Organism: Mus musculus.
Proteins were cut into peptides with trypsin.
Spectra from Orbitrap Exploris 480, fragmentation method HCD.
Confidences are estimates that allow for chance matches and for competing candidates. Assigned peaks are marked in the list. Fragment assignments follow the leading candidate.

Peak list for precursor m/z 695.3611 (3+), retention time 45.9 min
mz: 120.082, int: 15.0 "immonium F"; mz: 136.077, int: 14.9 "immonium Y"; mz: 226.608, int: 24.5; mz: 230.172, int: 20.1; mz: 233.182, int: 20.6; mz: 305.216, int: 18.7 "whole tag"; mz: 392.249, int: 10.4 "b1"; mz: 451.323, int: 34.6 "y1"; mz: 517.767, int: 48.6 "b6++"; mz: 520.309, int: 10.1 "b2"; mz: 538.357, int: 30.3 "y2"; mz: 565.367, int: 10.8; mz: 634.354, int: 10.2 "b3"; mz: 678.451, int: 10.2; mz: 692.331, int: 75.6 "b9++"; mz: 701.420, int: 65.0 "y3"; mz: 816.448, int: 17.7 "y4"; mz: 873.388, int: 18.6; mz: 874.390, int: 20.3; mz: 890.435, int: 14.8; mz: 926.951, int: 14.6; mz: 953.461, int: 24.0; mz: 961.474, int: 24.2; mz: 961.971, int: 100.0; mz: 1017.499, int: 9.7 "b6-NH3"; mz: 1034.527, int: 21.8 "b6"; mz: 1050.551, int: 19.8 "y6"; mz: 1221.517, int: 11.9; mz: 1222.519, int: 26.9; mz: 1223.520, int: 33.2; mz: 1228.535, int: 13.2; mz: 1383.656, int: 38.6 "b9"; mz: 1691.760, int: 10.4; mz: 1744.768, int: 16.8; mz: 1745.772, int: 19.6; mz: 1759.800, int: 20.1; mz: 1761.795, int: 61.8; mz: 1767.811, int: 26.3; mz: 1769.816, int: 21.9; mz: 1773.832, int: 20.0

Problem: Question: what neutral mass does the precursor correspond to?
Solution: The neutral mass is 2083.061 Da, from (m/z − 1.00728) × 3.

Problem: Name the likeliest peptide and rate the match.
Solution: {"(+304.21)-SQNREDSFDYSK(+304.21)": "99%"}